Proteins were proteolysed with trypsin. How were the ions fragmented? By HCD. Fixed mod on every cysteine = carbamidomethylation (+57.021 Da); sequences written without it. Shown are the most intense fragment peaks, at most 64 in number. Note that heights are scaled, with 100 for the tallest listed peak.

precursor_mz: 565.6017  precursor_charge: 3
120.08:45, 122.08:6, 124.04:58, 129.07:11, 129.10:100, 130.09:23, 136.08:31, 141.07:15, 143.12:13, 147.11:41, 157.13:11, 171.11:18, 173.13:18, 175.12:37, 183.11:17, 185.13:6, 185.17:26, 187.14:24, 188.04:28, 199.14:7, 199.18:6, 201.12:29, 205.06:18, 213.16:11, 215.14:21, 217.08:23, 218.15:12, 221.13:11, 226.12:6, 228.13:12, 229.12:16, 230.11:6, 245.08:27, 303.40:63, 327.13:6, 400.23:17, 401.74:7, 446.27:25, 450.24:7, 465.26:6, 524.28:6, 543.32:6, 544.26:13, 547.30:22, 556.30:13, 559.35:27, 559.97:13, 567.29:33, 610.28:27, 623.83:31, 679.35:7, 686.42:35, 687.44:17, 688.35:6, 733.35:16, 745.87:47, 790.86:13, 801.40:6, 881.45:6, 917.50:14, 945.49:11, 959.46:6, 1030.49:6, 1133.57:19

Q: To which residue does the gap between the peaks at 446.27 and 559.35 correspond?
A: It works out to 113.08, which fits leucine or isoleucine (L/I) (residue mass 113.08).

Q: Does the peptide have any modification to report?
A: Yes, as follows: oxidation on M2.

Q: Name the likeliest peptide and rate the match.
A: GM[Oxidation]DELSEDDKLTVAR
Conf.: very high, 99%

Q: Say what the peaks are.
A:
| m/z | ion |
|---|---|
| 175.12 | y1 |
| 446.27 | y4 |
| 559.35 | y5 |
| 401.74 | y7²⁺ |
| 917.50 | y8 |
| 1133.57 | y10 |
| 567.29 | y10²⁺ |
| 623.83 | y11²⁺ |
| 688.35 | y12²⁺ |
| 745.87 | y13²⁺ |
| 205.06 | b2 |
| 450.24 | y8-H2O²⁺ |
| 679.35 | y12-H2O²⁺ |
| 141.07 | b2-CH4SO |

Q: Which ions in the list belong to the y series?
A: y1, y4, y5, y7, y8, y10, y11, y12 and y13.